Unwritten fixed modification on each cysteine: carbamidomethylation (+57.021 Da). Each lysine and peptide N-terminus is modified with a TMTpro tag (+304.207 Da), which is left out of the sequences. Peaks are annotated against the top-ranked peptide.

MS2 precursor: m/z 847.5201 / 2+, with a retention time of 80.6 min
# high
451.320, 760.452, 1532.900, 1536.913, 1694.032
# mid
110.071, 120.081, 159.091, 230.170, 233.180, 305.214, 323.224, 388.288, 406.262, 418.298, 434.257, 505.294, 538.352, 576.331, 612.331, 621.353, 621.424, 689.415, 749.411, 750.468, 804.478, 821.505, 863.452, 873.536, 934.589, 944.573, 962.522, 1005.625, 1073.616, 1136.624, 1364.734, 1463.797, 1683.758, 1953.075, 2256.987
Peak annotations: y1 +K at 451.320, y3 +GL at 621.424, y4 +E at 750.468, y5 +A at 821.505, y6 +L at 934.589, y7 +A at 1005.625, b1 +E at 434.257, b2 +A at 505.294, b3 +A at 576.331, b4 +L at 689.415, b5 +A at 760.452, b6 +L at 873.536, b7 +A at 944.573, b8 +E at 1073.616, y5-NH3 at 804.478, a1 at 406.262, p at 1694.032, cleaved tag at 305.214
Candidates, best first:
1. EAALALAEGLK [very strong, 99%]
Elemental formula: C64[13C]14H134N14[15N]4O22; Calculated mass: 1693.0271 Da; Explained intensity: 58%; Cleavages seen: 9 of 10; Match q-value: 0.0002; Measured neutral mass: 1693.026 Da; Stretches of unproven order: G9-L10

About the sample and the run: The biological source of the sample is Rattus norvegicus. Conditions of this sample: material: hippocampus; time: aged (70 weeks old at start); tmt mix: ethanol gavage and water gavage rats; fraction: 17. The proteins were cleaved with trypsin. Mass spectrometer: Q Exactive HF.